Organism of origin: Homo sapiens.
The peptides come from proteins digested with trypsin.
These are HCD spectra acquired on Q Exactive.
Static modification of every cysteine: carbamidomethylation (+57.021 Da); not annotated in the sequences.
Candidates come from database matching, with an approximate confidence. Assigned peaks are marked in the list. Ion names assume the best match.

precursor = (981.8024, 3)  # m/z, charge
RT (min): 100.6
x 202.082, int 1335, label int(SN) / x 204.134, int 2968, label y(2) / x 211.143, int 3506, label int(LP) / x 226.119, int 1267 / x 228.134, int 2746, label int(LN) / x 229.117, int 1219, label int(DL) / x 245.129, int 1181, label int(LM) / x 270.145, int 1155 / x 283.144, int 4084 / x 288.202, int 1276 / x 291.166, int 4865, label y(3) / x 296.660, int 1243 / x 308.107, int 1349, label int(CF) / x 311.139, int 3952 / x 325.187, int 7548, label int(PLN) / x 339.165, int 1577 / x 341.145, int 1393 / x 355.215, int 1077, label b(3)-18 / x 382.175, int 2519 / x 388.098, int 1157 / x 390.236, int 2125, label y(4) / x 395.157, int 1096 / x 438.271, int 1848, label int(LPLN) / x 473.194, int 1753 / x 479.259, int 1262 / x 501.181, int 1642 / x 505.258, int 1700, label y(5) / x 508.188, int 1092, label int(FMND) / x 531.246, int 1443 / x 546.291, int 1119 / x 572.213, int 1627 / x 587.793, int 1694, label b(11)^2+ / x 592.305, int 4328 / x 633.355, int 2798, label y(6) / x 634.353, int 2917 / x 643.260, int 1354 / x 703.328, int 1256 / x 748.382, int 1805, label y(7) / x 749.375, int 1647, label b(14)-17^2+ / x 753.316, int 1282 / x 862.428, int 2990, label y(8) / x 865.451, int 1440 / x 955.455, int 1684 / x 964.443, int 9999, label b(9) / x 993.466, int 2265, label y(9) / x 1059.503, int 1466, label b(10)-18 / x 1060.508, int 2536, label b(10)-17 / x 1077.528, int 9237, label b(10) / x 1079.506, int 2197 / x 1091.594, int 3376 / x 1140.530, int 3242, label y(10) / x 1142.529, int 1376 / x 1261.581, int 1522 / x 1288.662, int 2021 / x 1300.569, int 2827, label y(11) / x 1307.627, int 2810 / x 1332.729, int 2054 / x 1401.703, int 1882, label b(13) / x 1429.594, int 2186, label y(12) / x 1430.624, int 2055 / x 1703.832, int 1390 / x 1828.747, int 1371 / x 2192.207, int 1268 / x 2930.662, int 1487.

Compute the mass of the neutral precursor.
2942.385 Da, calculated as (m/z − 1.00728) × 3.

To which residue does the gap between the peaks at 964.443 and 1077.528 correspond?
The two peaks differ by 113.085; this matches leucine or isoleucine (L/I), residue mass 113.084.

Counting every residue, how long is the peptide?
Length: 26 residues.

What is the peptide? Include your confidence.
KLMSSNSTDLPLNIECFMNDKDVSGK (99%)

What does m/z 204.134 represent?
That peak, m/z 204.134, is y(2): the last 2 residues (GK), charge 1+.

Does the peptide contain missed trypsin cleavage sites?
Missed cleavage count: 2; located after K1 and K21.

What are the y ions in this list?
y2, y3, y4, y5, y6, y7, y8, y9, y10, y11 and y12.

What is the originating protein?
Heat shock protein 105 kDa (HSPH1, Q92598), residues 275 to 300.